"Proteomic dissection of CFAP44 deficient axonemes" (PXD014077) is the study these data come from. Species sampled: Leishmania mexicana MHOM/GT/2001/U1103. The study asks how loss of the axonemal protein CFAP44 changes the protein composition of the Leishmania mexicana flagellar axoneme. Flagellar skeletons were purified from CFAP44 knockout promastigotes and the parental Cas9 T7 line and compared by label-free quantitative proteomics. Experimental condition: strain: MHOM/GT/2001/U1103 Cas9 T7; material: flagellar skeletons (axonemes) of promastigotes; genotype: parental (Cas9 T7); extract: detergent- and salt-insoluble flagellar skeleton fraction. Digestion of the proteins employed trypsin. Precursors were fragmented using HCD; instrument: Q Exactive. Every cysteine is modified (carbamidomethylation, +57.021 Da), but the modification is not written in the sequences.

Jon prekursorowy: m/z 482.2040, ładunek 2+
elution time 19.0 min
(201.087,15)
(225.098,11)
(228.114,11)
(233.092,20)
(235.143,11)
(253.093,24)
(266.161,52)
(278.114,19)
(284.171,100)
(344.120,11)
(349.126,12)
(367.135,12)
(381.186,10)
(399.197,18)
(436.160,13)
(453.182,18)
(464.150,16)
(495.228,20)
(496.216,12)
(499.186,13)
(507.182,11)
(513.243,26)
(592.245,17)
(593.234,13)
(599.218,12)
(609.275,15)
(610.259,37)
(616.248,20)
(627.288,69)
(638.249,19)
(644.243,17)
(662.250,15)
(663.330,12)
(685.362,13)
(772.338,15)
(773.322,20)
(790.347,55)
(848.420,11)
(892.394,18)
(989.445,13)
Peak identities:
| m/z | ion |
|---|---|
| 284.171 | y2 |
| 399.197 | y3 |
| 513.243 | y4 |
| 627.288 | y5 |
| 790.347 | y6 |
| 266.161 | y2-H2O |
| 381.186 | y3-H2O |
| 495.228 | y4-H2O |
| 496.216 | y4-NH3 |
| 609.275 | y5-H2O |
| 610.259 | y5-NH3 |
| 772.338 | y6-H2O |
| 773.322 | y6-NH3 |
| 225.098 | int DH-CO |
| 253.093 | int DH |
| 278.114 | int YN |
| 344.120 | int NND |
| 367.135 | int NDH |
| 507.182 | int YNND |
Proposed peptides:
* (ac)-MYNNDHK - 0.99
Mods: acetylation on the N-terminus | Monoisotopic mass: 962.3916 Da | Precursor error: +1.9 ppm | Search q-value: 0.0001 | Source protein: Dynein light chain (LMXM_31_0230, E9B2E4) | Protein positions: 1-7 | Taxon: Leishmania mexicana